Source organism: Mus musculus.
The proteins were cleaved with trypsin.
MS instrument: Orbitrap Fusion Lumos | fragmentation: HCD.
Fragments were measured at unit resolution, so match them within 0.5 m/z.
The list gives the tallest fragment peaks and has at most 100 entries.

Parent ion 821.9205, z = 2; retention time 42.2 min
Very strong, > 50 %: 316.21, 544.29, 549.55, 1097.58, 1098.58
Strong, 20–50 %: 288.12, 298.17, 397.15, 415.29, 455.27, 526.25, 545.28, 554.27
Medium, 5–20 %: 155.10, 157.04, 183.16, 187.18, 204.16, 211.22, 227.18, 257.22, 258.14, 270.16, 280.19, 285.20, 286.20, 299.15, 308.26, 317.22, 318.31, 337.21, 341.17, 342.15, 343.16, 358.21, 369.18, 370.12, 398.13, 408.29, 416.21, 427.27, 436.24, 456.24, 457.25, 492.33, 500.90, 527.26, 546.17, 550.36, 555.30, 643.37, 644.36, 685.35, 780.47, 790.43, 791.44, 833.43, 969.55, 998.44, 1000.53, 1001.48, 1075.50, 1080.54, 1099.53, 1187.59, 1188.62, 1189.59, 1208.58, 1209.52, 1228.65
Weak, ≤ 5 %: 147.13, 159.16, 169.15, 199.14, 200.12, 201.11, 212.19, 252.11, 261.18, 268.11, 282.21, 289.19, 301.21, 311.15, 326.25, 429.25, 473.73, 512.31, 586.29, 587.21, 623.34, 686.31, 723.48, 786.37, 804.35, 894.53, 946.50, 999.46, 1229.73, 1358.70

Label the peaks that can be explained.
y_1 +K at 147.13; y_2 +G at 204.16; y_5 +PEN at 544.29; y_7 +FV at 790.43; y_9^2 +PI at 500.90; y_10 +P at 1097.58; y_10^2 at 549.55; y_11 +M at 1228.65; b_2 +EW at 316.21; b_3 +V at 415.29; y_2-NH3 at 187.18; y_3-NH3 at 301.21; y_4-H2O at 429.25; y_5-H2O at 526.25; y_10-NH3 at 1080.54; b_2-H2O at 298.17; b_3-H2O at 397.15; a_2 at 288.12; y_6 or b_5 at 643.37; y_9 or b_8 at 1000.53; W immonium at 159.16; b_3-H2O M+1 at 398.13; b_3 M+1 at 416.21; y_5 M+1 at 545.28; y_7 M+1 at 791.44; y_10 M+1 at 1098.58; y_11 M+1 at 1229.73

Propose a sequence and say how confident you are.
EWVMPPIFVPENGK [0.99]

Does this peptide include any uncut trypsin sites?
No missed cleavages.

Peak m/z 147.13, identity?
At m/z 147.13: y_1, corresponding to the last residue (K), charge 1+.

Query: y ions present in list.
y1, y2, y5, y7, y9, y10 and y11.

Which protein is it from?
Cadherin-3 (Cdh3, P10287), residues 100 to 113.